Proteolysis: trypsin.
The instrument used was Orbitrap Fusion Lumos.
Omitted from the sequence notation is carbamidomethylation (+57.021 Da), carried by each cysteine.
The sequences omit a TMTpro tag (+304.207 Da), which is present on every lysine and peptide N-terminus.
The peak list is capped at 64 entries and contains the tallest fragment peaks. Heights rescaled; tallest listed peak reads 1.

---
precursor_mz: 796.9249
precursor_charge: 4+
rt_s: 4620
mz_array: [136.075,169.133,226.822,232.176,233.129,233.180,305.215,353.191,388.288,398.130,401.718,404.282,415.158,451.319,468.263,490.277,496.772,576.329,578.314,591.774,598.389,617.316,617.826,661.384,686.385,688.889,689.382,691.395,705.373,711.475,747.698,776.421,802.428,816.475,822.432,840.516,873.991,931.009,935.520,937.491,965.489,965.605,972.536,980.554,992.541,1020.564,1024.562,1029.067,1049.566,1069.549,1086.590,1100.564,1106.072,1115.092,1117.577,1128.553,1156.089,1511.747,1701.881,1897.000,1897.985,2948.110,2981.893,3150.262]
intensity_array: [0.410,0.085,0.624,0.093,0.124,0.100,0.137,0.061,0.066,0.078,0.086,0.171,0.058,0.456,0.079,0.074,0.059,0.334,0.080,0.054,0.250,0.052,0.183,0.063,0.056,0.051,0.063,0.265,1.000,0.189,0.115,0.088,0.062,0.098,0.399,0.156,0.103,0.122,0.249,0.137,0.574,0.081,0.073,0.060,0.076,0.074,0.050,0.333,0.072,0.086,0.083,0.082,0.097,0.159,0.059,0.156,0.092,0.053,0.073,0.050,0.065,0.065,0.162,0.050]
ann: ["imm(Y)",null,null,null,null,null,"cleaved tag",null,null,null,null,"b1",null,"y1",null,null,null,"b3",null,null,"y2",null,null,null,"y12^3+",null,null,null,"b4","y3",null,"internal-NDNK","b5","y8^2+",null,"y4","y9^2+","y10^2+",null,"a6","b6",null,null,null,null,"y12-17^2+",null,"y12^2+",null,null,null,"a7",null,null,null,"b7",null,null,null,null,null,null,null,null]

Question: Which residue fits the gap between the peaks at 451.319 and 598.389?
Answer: For a gap of 147.070, the match is phenylalanine (F), with residue mass 147.068.

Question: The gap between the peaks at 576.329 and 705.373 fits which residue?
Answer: The match is glutamate (E): gap 129.044, residue mass 129.043.

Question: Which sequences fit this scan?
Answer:
- VGDEPYYPVNDNKNMELFK, near certain